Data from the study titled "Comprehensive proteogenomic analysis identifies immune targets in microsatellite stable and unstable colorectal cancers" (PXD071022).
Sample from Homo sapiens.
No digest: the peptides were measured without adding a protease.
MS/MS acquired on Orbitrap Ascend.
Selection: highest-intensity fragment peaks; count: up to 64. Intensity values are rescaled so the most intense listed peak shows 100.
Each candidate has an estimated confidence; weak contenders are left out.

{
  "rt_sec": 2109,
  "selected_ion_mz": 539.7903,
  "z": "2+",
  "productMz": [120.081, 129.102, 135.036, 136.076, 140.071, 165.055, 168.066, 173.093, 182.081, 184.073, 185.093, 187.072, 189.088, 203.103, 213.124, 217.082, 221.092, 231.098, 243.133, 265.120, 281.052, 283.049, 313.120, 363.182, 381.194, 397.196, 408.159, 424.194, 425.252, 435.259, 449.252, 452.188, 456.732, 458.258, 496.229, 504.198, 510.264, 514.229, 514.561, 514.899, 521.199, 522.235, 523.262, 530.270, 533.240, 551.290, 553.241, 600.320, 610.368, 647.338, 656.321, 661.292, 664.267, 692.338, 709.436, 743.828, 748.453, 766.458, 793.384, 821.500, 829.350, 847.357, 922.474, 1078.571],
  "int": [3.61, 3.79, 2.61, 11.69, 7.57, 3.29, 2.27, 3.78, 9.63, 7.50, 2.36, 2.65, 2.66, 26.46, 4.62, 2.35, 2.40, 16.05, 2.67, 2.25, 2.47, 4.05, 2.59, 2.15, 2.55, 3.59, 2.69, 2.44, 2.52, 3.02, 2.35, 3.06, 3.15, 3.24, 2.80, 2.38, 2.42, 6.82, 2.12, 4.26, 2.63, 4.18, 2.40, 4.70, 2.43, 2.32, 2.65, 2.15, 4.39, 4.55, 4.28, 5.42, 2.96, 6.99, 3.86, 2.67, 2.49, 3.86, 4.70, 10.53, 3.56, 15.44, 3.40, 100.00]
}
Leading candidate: RPVKEVGMY
Certainty: fairly confident, 90%
Modifications: none | Error: +1.8 ppm | Cleavages seen: 5 of 8 | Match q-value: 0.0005 | Protein: DNA damage-binding protein 1 (DDB1, Q16531) | Residues: 50-58 | Observed mass: 1077.566 Da
Interpreted peaks: y1 182.081; y2 313.120; y8 922.474; b5 610.368; b6 709.436; b7 766.458; b8^2+ 449.252; b7-H2O 748.453; precursor 1078.571; Imm-Y 136.076